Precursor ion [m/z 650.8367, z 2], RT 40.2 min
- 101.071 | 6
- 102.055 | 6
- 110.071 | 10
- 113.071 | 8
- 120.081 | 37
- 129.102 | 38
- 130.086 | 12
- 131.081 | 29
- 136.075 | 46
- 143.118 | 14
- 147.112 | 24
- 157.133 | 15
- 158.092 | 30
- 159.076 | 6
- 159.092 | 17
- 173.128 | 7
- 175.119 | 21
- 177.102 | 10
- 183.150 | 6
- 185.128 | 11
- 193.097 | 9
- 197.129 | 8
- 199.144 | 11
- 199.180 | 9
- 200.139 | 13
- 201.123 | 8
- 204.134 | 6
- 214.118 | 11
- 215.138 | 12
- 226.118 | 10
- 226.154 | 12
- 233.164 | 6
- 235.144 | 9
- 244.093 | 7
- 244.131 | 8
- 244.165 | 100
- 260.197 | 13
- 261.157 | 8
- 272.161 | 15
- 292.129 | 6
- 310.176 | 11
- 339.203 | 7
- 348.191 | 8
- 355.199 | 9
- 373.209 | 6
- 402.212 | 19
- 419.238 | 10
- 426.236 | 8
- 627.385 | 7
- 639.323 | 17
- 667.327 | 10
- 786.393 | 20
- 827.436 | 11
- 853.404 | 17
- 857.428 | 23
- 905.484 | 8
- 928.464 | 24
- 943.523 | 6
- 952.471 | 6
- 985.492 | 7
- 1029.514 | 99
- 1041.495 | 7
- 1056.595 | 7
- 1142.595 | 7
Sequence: [+57.0215]-TITAAFGYPFR
Estimated confidence: 80%
Runners-up: other (prob. 20%)
Fragment annotation: [(175.119, "y1"), (419.238, "y3"), (639.323, "y5"), (786.393, "y6"), (857.428, "y7"), (928.464, "y8"), (1029.514, "y9"), (1142.595, "y10"), (159.076, "b1"), (272.161, "b2"), (373.209, "b3"), (158.092, "y1-NH3"), (402.212, "y3-NH3"), (355.199, "b3-H2O"), (426.236, "b4-H2O"), (131.081, "a1"), (244.165, "a2"), (197.129, "int(IT-H2O)"), (215.138, "int(IT)"), (226.118, "int(TAA-H2O)"), (244.131, "int(TAA)"), (120.081, "immonium F"), (136.075, "immonium Y")]

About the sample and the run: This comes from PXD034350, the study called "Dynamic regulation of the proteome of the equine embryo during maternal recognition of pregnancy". Derived from Equus caballus. Experimental condition: material: embryo (conceptus). The digestion used trypsin. Run on Q Exactive HF, fragmented with HCD.